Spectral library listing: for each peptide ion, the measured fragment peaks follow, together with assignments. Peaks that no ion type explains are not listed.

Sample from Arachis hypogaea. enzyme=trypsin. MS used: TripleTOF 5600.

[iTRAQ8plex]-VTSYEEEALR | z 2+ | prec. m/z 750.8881
404.286 999 [b1]
175.120 705 [y1]
488.286 415 [y4]
996.465 394 [y8]
909.422 291 [y7]
305.216 258 [whole tag]
505.330 233 [b2]
359.242 224 [y3]
1213.601 223 [b8]
741.885 194 [p-H2O++]
Match confidence: confident

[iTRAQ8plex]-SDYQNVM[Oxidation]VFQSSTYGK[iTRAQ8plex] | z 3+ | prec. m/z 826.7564
451.306 999 [y1]
508.331 547 [y2]
671.397 537 [y3]
507.271 509 [b2]
912.420 447 [b5]
1011.497 443 [b6]
1302.672 431 [y9-H2O]
859.485 411 [y5]
798.384 395 [b4]
670.334 382 [b3]
Match confidence: confident

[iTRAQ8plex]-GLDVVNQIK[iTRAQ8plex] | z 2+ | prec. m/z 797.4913
1593.962 999 [p]
590.345 181 [b3]
451.314 143 [y1]
689.410 82 [b4]
362.231 63 [b1]
1030.595 49 [b7]
305.210 36 [whole tag]
1143.666 34 [b8]
475.311 31 [b2]
788.503 30 [p-H2O++]
564.400 25 [y2]
806.498 23 [y4]
902.533 20 [b6]
905.575 18 [y5]
1004.628 18 [y6]
447.324 15 [a2]
Match confidence: confident

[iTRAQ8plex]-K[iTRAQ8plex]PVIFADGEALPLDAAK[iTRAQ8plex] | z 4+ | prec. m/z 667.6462
737.508 999 [b1]
1565.904 573 [b9]
451.316 524 [y1]
1636.941 451 [b10]
1046.711 446 [b4]
933.627 433 [b3]
918.550 376 [y6]
1379.838 373 [b7]
708.409 352 [y4]
522.352 347 [y2]
1193.776 314 [b5]
593.392 256 [y3]
1436.864 249 [b8]
305.213 219 [whole tag]
905.625 172 [a3]
1264.811 155 [b6]
1537.908 127 [a9]
187.072 108 [internal AD]
1018.720 107 [a4]
821.502 105 [y5]
310.212 85 [internal PVI]
Match confidence: confident